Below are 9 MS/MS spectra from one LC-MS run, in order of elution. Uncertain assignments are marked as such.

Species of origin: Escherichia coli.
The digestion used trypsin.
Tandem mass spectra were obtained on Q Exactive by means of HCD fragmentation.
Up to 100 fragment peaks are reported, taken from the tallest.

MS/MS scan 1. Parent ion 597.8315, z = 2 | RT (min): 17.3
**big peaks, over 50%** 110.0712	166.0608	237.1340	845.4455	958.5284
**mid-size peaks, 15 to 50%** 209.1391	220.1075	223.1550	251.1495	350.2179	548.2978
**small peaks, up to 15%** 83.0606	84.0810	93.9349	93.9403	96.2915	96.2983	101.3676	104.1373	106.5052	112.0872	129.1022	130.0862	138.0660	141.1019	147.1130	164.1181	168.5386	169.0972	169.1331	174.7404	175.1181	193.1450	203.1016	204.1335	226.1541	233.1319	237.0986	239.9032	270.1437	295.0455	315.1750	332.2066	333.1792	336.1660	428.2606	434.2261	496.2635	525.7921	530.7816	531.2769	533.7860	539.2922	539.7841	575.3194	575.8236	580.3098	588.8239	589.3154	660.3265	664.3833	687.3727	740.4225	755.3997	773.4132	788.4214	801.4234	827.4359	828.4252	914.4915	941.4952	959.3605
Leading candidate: VHLGTRPTE[Carbamidomethyl]K - 0.75
Ion assignments: 84.08 [immonium K-NH3]; 110.07 [immonium H]; 112.09 [immonium R-NH3]; 129.10 [y(1)-H2O]; 130.09 [y(1)-NH3]; 147.11 [y(1)]; 209.14 [a(2)]; 223.16 [internal HL-CO]; 237.13 [b(2)]; 251.15 [internal HL]; 315.18 [internal GTR]; 332.21 [b(3)-H2O]; 333.18 [y(2)]; 350.22 [b(3)]; 428.26 [internal LGTR]; 434.23 [y(3)]; 531.28 [y(4)]; 539.29 [y(9)-H2O^2+]; 539.78 [y(9)-NH3^2+]; 548.30 [y(9)^2+]; 588.82 [precursor-H2O^2+]; 589.32 [precursor-NH3^2+]; 664.38 [b(6)]; 687.37 [y(5)]; 788.42 [y(6)]; 827.44 [y(7)-H2O]; 828.43 [y(7)-NH3]; 845.45 [y(7)]; 941.50 [y(8)-NH3]; 958.53 [y(8)]

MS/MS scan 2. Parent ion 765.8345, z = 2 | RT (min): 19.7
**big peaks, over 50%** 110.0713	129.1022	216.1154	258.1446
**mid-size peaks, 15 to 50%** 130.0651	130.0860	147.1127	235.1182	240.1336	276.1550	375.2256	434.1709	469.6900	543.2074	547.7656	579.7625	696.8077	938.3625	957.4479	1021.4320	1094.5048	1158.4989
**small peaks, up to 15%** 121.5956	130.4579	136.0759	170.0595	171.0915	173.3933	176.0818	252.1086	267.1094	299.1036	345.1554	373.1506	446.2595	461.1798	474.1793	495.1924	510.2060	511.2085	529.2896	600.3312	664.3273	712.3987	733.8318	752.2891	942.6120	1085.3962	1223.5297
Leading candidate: [Carbamidomethyl]-WEHNQDAM[Oxidation]AVEK - 0.55 / WE[Carbamidomethyl]HNQDAM[Oxidation]AVEK - 0.15
Ion assignments (best match): 110.07 [immonium H]; 129.10 [y(1)-H2O]; 130.09 [y(1)-NH3]; 147.11 [y(1)]; 216.12 [a(1)]; 252.11 [internal HN]; 258.14 [y(2)-H2O]; 267.11 [internal EH]; 276.16 [y(2)]; 345.16 [a(2)]; 373.15 [b(2)]; 375.23 [y(3)]; 434.17 [b(6)^2+]; 446.26 [y(4)]; 461.18 [b(7)-NH3^2+]; 469.69 [b(7)^2+]; 495.19 [internal HNQD]; 510.21 [b(3)]; 543.21 [b(8)^2+]; 547.77 [y(10)-CH4SO^2+]; 579.76 [y(10)^2+]; 600.33 [y(6)-CH4SO]; 664.33 [y(6)]; 733.83 [precursor-CH4SO^2+]; 938.36 [b(7)]; 1085.40 [b(8)]; 1158.50 [y(10)]

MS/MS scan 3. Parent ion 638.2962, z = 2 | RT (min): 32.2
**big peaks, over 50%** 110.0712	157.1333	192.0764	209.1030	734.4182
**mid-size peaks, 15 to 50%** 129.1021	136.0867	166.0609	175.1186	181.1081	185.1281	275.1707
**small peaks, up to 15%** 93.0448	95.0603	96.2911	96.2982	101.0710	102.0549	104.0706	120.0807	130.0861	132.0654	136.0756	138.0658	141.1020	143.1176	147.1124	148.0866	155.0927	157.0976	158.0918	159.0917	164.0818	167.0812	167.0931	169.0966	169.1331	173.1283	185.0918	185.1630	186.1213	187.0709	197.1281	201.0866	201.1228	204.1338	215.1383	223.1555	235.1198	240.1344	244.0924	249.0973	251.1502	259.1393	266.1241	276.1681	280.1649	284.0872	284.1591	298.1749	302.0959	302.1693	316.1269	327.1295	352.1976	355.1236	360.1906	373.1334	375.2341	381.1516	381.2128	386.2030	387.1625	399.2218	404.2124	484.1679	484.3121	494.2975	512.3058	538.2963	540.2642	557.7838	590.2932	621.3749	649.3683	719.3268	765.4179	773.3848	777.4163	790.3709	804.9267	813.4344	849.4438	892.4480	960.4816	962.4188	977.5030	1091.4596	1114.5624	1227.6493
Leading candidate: ALEGDAEWE[Carbamidomethyl]AK - 0.35 / ALEGDAEWEAK[Carbamidomethyl] - 0.10
Ion assignments (best match): 102.05 [immonium E]; 129.10 [y(1)-H2O]; 130.09 [y(1)-NH3]; 147.11 [y(1)]; 157.13 [a(2)]; 159.09 [immonium W]; 185.13 [b(2)]; 201.12 [y(2)-NH3]; 386.20 [y(3)-H2O]; 404.21 [y(3)]; 590.29 [y(4)]; 719.33 [y(5)]; 790.37 [y(6)]; 962.42 [y(8)]; 1091.46 [y(9)]

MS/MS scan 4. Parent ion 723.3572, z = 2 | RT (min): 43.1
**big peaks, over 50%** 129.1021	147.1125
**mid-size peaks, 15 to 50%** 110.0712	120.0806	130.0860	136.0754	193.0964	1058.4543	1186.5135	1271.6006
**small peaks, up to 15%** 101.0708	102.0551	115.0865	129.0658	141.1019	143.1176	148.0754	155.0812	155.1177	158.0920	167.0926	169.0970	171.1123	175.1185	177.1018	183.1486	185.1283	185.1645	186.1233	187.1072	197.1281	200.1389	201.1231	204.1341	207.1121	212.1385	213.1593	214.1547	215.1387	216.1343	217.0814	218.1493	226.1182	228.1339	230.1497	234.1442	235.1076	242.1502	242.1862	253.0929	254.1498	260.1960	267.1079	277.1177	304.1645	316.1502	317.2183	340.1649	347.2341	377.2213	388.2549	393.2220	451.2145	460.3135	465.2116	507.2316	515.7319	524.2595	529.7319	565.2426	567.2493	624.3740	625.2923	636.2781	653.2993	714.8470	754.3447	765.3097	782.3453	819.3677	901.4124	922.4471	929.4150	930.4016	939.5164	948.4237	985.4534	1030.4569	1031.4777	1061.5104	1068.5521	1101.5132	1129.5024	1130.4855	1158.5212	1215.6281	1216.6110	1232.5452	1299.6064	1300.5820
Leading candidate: [Carbamidomethyl]-YFREEFEAGIK - 0.70
Ion assignments: 101.07 [internal AG-CO]; 102.06 [immonium E]; 120.08 [immonium F]; 129.07 [internal AG]; 129.10 [y(1)-H2O]; 130.09 [y(1)-NH3]; 136.08 [immonium Y]; 143.12 [internal GI-CO]; 147.11 [y(1)]; 171.11 [internal GI]; 193.10 [a(1)]; 242.15 [internal AGI]; 242.19 [y(2)-H2O]; 260.20 [y(2)]; 277.12 [internal EF]; 317.22 [y(3)]; 340.16 [a(2)]; 388.25 [y(4)]; 465.21 [b(6)^2+]; 507.23 [b(3)-NH3]; 524.26 [b(3)]; 529.73 [b(7)^2+]; 565.24 [b(8)^2+]; 636.28 [b(4)-NH3]; 653.30 [b(4)]; 714.85 [precursor-NH3^2+]; 765.31 [b(5)-NH3]; 782.35 [b(5)]; 901.41 [a(6)]; 922.45 [y(8)]; 929.42 [b(6)]; 1030.46 [a(7)]; 1058.45 [b(7)]; 1129.50 [b(8)]; 1158.52 [a(9)]; 1186.51 [b(9)]; 1271.60 [a(10)]; 1299.61 [b(10)]

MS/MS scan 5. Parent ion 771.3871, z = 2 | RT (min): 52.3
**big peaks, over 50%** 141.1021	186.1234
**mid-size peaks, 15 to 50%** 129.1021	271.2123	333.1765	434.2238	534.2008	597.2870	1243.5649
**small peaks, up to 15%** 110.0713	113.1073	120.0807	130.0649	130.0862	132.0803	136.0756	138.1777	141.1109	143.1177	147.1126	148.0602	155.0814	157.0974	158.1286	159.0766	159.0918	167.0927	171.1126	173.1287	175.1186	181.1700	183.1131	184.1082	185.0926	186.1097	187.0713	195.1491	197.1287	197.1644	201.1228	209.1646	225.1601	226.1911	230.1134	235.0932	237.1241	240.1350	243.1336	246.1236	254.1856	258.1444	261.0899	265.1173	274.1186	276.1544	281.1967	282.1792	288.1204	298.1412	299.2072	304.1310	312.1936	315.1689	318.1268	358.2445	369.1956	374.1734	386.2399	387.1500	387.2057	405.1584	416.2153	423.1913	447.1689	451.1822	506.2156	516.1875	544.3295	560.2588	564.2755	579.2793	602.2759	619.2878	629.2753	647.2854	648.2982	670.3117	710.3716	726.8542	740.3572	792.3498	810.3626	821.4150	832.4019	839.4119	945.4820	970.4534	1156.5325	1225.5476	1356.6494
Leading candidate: [Carbamidomethyl]-KISWMEIYTGEK - 0.80 / K[Carbamidomethyl]ISWMEIYTGEK - 0.10
Ion assignments (best match): 129.10 [y(1)-H2O]; 130.09 [y(1)-NH3]; 136.08 [immonium Y]; 147.11 [y(1)]; 158.13 [a(1)]; 159.08 [internal TG]; 159.09 [immonium W]; 173.13 [internal IS-CO]; 183.11 [internal IS-H2O]; 186.12 [b(1)]; 187.07 [internal GE]; 201.12 [internal IS]; 237.12 [internal YT-CO]; 243.13 [internal EI]; 246.12 [internal SW-CO]; 258.14 [y(2)-H2O]; 261.09 [internal ME]; 265.12 [internal YT]; 271.21 [a(2)]; 274.12 [internal SW]; 276.15 [y(2)]; 281.20 [b(2)-H2O]; 282.18 [b(2)-NH3]; 288.12 [internal TGE]; 299.21 [b(2)]; 315.17 [y(3)-H2O]; 318.13 [internal WM]; 333.18 [y(3)]; 358.24 [a(3)]; 374.17 [internal MEI]; 386.24 [b(3)]; 387.15 [internal SWM-H2O]; 405.16 [internal SWM]; 416.22 [y(4)-H2O]; 434.22 [y(4)]; 447.17 [internal WME]; 451.18 [internal YTGE]; 534.20 [internal SWME]; 579.28 [y(5)-H2O]; 597.29 [y(5)]; 670.31 [y(11)-NH3^2+]; 710.37 [y(6)]; 832.40 [b(6)]; 839.41 [y(7)]; 945.48 [b(7)]; 970.45 [y(8)]; 1156.53 [y(9)]; 1225.55 [y(10)-H2O]; 1243.56 [y(10)]; 1356.65 [y(11)]

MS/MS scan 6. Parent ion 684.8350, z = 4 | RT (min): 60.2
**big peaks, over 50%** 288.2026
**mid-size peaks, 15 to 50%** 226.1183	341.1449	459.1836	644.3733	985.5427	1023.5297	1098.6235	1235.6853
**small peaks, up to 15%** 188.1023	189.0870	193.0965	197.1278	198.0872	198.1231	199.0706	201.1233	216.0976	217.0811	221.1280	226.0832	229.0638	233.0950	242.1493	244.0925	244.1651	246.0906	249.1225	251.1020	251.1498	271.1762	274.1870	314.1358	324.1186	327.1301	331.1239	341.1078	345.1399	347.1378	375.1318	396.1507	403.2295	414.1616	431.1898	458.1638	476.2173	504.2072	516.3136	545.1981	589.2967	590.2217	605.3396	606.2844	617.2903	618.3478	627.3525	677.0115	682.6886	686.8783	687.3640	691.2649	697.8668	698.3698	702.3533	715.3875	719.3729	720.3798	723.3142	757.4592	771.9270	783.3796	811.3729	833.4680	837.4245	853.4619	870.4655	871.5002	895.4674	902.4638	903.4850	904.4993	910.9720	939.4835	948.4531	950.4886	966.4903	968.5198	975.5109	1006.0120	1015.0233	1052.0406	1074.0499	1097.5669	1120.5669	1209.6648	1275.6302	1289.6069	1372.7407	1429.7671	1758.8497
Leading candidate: [Carbamidomethyl]-ASENMTPQDYIGHHLNNLQLDLR - 0.75
Ion assignments: 188.10 [a(2)]; 189.09 [internal SE-CO]; 198.09 [b(2)-H2O]; 198.12 [internal PQ-CO]; 199.07 [internal SE-H2O]; 216.10 [b(2)]; 217.08 [internal SE]; 226.08 [internal EN-H2O]; 226.12 [internal PQ]; 233.10 [internal MT]; 242.15 [internal LQ]; 244.09 [internal EN]; 246.09 [internal NM]; 251.15 [internal HL]; 271.18 [y(2)-NH3]; 288.20 [y(2)]; 327.13 [b(3)-H2O]; 331.12 [internal SEN]; 341.14 [internal PQD]; 345.14 [b(3)]; 347.14 [internal NMT]; 375.13 [internal ENM]; 403.23 [y(3)]; 431.19 [a(4)]; 459.18 [b(4)]; 504.21 [internal PQDY]; 516.31 [y(4)]; 590.22 [b(5)]; 617.29 [internal PQDYI]; 618.35 [y(10)^2+]; 627.35 [y(5)-NH3]; 644.37 [y(5)]; 682.69 [y(17)^3+]; 686.88 [y(11)^2+]; 691.26 [b(6)]; 715.39 [y(12)^2+]; 757.46 [y(6)]; 771.93 [y(13)^2+]; 853.46 [y(14)^2+]; 871.50 [y(7)]; 902.46 [y(15)-NH3^2+]; 910.97 [y(15)^2+]; 966.49 [y(16)-NH3^2+]; 968.52 [y(8)-NH3]; 985.54 [y(8)]; 1015.02 [y(17)-NH3^2+]; 1023.53 [y(17)^2+]; 1074.05 [y(18)^2+]; 1098.62 [y(9)]; 1235.69 [y(10)]; 1372.74 [y(11)]; 1429.77 [y(12)]

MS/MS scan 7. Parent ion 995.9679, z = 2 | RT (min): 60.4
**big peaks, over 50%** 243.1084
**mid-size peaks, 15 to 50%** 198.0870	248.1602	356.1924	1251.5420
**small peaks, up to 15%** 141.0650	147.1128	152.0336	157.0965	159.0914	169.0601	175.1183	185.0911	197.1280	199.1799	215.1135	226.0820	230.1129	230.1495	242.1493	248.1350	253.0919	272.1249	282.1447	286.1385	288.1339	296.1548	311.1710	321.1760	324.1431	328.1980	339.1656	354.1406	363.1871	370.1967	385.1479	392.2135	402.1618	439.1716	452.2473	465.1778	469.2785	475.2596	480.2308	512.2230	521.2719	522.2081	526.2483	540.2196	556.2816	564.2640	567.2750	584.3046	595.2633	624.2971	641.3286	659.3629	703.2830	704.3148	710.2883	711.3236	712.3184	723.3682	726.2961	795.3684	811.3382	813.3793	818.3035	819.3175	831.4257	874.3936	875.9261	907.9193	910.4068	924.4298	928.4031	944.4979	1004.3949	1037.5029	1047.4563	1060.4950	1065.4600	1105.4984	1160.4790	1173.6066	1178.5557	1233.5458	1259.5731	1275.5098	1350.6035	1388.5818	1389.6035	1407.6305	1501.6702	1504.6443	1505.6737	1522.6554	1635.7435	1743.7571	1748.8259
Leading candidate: [Carbamidomethyl]-GQLIDGVWHDTWYDTK - 0.60
Ion assignments: 147.11 [y(1)]; 157.10 [internal GV]; 159.09 [immonium W]; 215.11 [a(2)]; 226.08 [b(2)-NH3]; 230.15 [y(2)-H2O]; 242.15 [internal QL]; 243.11 [b(2)]; 248.16 [y(2)]; 253.09 [internal HD]; 272.12 [internal DGV]; 286.14 [internal IDG]; 288.13 [internal TW]; 324.14 [internal WH]; 328.20 [a(3)]; 339.17 [b(3)-NH3]; 354.14 [internal HDT]; 356.19 [b(3)]; 363.19 [y(3)]; 439.17 [internal WHD]; 452.25 [b(4)-NH3]; 465.18 [internal WYD]; 469.28 [b(4)]; 526.25 [y(4)]; 540.22 [internal WHDT]; 567.28 [b(5)-NH3]; 584.30 [b(5)]; 624.30 [b(6)-NH3]; 641.33 [b(6)]; 704.31 [y(11)^2+]; 723.37 [b(7)-NH3]; 795.37 [y(6)-H2O]; 813.38 [y(6)]; 928.40 [y(7)]; 1047.46 [y(8)-H2O]; 1065.46 [y(8)]; 1178.56 [b(10)]; 1251.54 [y(9)]; 1350.60 [y(10)]; 1407.63 [y(11)]; 1504.64 [y(12)-H2O]; 1522.66 [y(12)]; 1635.74 [y(13)]; 1743.76 [b(14)]; 1748.83 [y(14)]

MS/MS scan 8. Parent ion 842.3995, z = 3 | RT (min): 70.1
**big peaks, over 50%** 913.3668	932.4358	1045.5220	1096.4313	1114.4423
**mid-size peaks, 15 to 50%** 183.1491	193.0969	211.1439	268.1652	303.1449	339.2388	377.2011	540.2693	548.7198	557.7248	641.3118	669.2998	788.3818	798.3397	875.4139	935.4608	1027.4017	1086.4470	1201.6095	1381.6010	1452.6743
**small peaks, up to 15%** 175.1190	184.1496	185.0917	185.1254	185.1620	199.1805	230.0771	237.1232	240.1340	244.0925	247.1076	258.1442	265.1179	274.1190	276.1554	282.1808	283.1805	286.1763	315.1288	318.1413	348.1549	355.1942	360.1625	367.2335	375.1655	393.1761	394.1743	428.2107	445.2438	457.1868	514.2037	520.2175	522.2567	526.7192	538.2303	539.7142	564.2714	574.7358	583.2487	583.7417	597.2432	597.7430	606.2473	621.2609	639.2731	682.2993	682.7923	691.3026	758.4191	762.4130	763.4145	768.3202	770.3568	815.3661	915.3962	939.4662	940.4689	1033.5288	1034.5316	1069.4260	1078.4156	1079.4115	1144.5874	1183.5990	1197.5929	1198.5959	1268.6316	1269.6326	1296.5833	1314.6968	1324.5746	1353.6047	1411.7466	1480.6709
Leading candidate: [Carbamidomethyl]-YRYEEDNSPLGVIGSFTYTEK - 0.35 / YRYE[Carbamidomethyl]EDNSPLGVIGSFTYTEK - 0.20
Ion assignments (best match): 183.15 [internal PL-CO]; 185.09 [internal SP]; 193.10 [a(1)]; 211.14 [internal PL]; 230.08 [internal DN]; 237.12 [internal TY-CO]; 247.11 [internal TY-H2O]; 258.14 [y(2)-H2O]; 265.12 [internal TY]; 268.17 [internal PLG]; 276.16 [y(2)]; 355.19 [internal SPLG]; 360.16 [b(2)-NH3]; 367.23 [internal PLGV]; 377.20 [y(3)]; 393.18 [internal GSFT]; 457.19 [b(6)^2+]; 514.20 [b(7)^2+]; 522.26 [y(4)-H2O]; 540.27 [y(4)]; 548.72 [b(8)-H2O^2+]; 557.72 [b(8)^2+]; 597.24 [b(9)-H2O^2+]; 597.74 [b(9)-NH3^2+]; 606.25 [b(9)^2+]; 641.31 [y(5)]; 669.30 [b(4)]; 682.30 [b(11)-H2O^2+]; 682.79 [b(11)-NH3^2+]; 691.30 [b(11)^2+]; 788.38 [y(6)]; 798.34 [b(5)]; 875.41 [y(7)]; 913.37 [b(6)]; 932.44 [y(8)]; 1027.40 [b(7)]; 1045.52 [y(9)]; 1086.45 [a(8)]; 1096.43 [b(8)-H2O]; 1114.44 [b(8)]; 1144.59 [y(10)]; 1183.60 [y(11)-H2O]; 1201.61 [y(11)]; 1296.58 [a(10)]; 1314.70 [y(12)]; 1324.57 [b(10)]; 1353.60 [a(11)]; 1381.60 [b(11)]; 1411.75 [y(13)]; 1452.67 [a(12)]; 1480.67 [b(12)]

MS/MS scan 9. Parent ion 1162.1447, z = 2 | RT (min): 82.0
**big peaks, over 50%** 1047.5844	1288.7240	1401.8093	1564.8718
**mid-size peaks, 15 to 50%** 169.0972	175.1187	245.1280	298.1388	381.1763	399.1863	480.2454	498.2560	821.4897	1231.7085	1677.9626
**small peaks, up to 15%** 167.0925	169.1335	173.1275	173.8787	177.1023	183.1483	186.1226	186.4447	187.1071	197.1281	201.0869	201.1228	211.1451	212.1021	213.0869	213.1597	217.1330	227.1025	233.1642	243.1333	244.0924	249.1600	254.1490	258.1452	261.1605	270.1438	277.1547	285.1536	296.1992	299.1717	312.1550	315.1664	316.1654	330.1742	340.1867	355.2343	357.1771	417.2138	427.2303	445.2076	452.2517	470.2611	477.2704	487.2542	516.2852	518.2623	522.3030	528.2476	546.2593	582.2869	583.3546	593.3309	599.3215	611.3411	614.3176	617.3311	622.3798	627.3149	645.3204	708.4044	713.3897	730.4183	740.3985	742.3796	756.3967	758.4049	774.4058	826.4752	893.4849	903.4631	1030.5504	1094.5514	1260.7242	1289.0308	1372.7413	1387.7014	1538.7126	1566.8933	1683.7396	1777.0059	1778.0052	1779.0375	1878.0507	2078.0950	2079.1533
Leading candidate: FPAETVLYLGALPELSVSFLR at M+1 - 0.99
Ion assignments: 169.10 [internal PA]; 173.13 [internal TV-CO]; 175.12 [y(1)]; 183.15 [internal LP-CO]; 187.11 [internal SV]; 201.09 [internal AE]; 201.12 [internal TV]; 211.15 [internal LP]; 213.16 [internal VL]; 217.13 [a(2)]; 227.10 [internal PE]; 233.16 [internal FL-CO]; 243.13 [internal EL]; 245.13 [b(2)]; 249.16 [internal LY-CO]; 261.16 [internal FL]; 277.15 [internal LY]; 298.14 [internal PAE]; 316.17 [b(3)]; 340.19 [internal LPE]; 355.23 [internal LGAL]; 399.19 [internal PAET]; 417.21 [a(4)]; 445.21 [b(4)]; 477.27 [internal TVLY]; 498.26 [internal PAETV]; 518.26 [a(5)]; 522.30 [y(4)]; 528.25 [b(5)-H2O]; 546.26 [b(5)]; 611.34 [internal PAETVL]; 617.33 [a(6)]; 627.31 [b(6)-H2O]; 645.32 [b(6)]; 708.40 [y(6)]; 740.40 [b(7)-H2O]; 758.40 [b(7)]; 821.49 [y(7)]; 903.46 [b(8)-H2O]; 1030.55 [y(9)-NH3]; 1047.58 [y(9)]; 1231.71 [y(11)]; 1288.72 [y(12)]; 1372.74 [b(13)]; 1401.81 [y(13)]; 1564.87 [y(14)]; 1677.96 [y(15)]; 1777.01 [y(16)]; 1778.01 [y(16) isotope]; 1878.05 [y(17)]